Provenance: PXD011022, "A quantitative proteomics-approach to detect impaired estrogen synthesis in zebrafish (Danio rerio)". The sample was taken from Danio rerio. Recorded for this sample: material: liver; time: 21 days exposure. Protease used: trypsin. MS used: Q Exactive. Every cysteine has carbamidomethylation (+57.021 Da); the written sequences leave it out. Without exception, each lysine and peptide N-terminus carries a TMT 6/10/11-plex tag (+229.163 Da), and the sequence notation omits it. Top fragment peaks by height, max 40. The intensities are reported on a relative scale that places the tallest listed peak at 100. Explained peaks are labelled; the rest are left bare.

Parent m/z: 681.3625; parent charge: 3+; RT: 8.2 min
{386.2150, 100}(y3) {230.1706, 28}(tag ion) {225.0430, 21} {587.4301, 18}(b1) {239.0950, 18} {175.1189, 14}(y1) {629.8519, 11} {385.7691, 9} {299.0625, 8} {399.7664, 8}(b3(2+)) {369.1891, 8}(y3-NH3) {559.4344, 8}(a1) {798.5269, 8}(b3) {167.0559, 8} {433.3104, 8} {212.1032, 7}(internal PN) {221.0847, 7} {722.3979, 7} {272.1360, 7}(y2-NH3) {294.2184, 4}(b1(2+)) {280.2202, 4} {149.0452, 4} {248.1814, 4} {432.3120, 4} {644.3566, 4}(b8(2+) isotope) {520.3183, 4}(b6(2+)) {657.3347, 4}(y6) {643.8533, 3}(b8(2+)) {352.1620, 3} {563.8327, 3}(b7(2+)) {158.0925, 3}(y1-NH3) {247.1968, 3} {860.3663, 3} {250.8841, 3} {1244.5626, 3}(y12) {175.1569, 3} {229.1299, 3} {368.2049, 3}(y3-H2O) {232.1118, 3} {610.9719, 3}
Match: KPNPGSSCVGVDPNR
Probability: 99%
Chemical formula: C80[13C]8H146N24[15N]2O27S; Mass error: -6.1 ppm; Cleavages seen: 8 of 14; Observed mass: 2041.066 Da; Order not shown by the fragments: P2-N3, P4-S6, G10-D12, P13-N14